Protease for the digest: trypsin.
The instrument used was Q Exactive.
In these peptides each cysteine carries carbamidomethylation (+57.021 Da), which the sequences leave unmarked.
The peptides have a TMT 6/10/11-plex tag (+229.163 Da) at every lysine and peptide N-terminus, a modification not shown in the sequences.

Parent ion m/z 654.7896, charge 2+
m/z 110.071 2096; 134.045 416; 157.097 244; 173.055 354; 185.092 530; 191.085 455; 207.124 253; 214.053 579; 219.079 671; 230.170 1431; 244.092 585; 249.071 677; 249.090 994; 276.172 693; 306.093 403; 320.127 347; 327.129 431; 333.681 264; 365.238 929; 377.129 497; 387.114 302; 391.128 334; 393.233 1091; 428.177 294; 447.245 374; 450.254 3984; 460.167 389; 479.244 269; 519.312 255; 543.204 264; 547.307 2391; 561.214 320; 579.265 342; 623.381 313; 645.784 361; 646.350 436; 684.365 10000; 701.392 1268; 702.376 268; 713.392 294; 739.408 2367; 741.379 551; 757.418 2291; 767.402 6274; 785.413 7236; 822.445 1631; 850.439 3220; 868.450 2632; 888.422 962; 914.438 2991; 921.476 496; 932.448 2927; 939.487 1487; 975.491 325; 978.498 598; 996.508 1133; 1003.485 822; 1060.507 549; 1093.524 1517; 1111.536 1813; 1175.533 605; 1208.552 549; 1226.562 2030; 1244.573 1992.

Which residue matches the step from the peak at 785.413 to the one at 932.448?
The gap equals 147.035 and corresponds to methionine (M) with oxidation, which has a residue mass of 147.035.

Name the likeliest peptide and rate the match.
YGPHTM[+15.9949]AGDD
Confidence in the match: 0.99

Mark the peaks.
110.071: immonium H; 134.045: y1; 173.055: GD internal; 191.085: M[+15.9949]A-CO internal; 219.079: M[+15.9949]A internal; 230.170: cleaved tag; 244.092: AGD internal; 249.071: y2; 249.090: TM[+15.9949] internal; 306.093: y3; 320.127: TM[+15.9949]A internal; 365.238: a1; 377.129: y4; 391.128: M[+15.9949]AGD internal; 393.233: b1; 450.254: b2; 460.167: y5-CH4SO; 519.312: a3; 547.307: b3; 561.214: y6-CH4SO; 579.265: b9-H2O++; 645.784: precursor-H2O++; 684.365: b4; 757.418: a5; 767.402: b5-H2O; 785.413: b5; 868.450: b6-CH4SO; 914.438: b6-H2O; 932.448: b6; 939.487: b7-CH4SO; 975.491: a7; 996.508: b8-CH4SO; 1003.485: b7; 1060.507: b8; 1111.536: b9-CH4SO; 1175.533: b9

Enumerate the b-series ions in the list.
b1, b2, b3, b4, b5, b6, b7, b8 and b9.

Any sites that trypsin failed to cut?
Missed cleavages: none.

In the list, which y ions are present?
y1, y2, y3 and y4.